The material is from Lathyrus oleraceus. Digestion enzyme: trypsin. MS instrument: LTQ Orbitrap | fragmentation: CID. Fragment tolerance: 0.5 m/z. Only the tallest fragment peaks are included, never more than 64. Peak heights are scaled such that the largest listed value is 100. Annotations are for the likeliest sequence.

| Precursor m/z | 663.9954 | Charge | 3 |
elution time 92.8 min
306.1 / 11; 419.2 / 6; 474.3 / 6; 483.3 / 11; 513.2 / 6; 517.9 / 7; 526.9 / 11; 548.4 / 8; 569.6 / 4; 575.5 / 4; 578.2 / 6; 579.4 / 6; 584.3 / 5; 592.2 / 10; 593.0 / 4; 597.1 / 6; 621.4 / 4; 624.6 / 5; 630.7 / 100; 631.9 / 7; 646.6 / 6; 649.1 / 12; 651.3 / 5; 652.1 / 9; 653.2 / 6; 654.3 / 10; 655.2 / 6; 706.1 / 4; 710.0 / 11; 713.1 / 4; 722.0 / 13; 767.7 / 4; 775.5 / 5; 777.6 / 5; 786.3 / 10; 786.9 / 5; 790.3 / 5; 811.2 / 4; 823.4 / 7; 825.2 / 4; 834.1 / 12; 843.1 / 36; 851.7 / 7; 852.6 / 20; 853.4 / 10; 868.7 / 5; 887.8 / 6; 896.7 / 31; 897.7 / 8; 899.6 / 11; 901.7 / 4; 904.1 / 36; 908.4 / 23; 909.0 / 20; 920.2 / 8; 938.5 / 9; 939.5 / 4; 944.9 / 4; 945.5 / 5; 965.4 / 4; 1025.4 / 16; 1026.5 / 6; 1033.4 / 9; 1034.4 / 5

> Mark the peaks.
306.1 = y2+ | 419.2 = y3+ | 548.4 = y4+ | 823.4 = y6+ | 938.5 = y7+ | 1025.4 = y8+ | 579.4 = b6+ | 852.6 = b9+ | 965.4 = b10+ | 483.3 = b10++ | 526.9 = b11++ | 584.3 = b12++ | 722.0 = b14++ | 786.3 = b15++ | 843.1 = b16++ | 908.4 = b17++ | 649.1 = b13-H2O++ | 834.1 = b16-H2O++ | 899.6 = b17-H2O++ | 853.4 = b9+ isotope | 939.5 = y7+ isotope | 1026.5 = y8+ isotope

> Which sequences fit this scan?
{"HSLLGASGEISDFQEIMR": "99%"}

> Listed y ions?
y2, y3, y4, y6, y7 and y8.

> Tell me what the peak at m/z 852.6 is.
That's b9+ at m/z 852.6, in other words the first 9 residues (HSLLGASGE), charge 1+.